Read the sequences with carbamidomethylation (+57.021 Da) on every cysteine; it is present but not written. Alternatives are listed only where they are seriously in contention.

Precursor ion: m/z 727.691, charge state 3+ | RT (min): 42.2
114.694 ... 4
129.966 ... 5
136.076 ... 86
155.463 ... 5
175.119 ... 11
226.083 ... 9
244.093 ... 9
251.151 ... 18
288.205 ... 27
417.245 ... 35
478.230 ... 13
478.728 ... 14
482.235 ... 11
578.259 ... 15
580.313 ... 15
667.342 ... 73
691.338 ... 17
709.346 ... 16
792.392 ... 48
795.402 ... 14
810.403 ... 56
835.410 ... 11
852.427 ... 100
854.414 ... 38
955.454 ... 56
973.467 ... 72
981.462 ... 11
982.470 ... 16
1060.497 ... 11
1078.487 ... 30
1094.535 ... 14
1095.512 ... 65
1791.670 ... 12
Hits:
  LHDETLTYLNQ(deam)GQSYEIR (fairly confident, 90%)
  LHDETLTYLN(deam)QGQSYEIR (doubtful, 5%)
The peaks do not settle the modification site.
PTMs: deamidation on Q11
Chemical formula: C95H145N25O34
Theoretical neutral mass: 2180.0386 Da
Backbone bonds with an ion: 13 of 17
Order taken from the database: L1-H2, D3-L6
Fragment annotation for the leading candidate: 175.119 y1 +R | 288.205 y2 +I | 417.245 y3 +E | 580.313 y4 +Y | 667.342 y5 +S | 795.402 y6 +Q | 852.427 y7 +G | 981.462 y8 +Q(deam) | 1095.512 y9 +N | 251.151 b2 +LH | 709.346 b6 | 810.403 b7 +T | 973.467 b8 +Y | 835.410 y7-NH3 | 482.235 y8-H2O^2 | 1078.487 y9-NH3 | 578.259 b5-H2O | 691.338 b6-H2O | 792.392 b7-H2O | 955.454 b8-H2O | 478.230 b8-H2O^2 | 244.093 internal NQ(deam) | 136.076 Y immonium | 478.728 b8-H2O^2 13C

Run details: The sample analysed here came from Homo sapiens. For digestion, trypsin was used. Fragmentation used: HCD.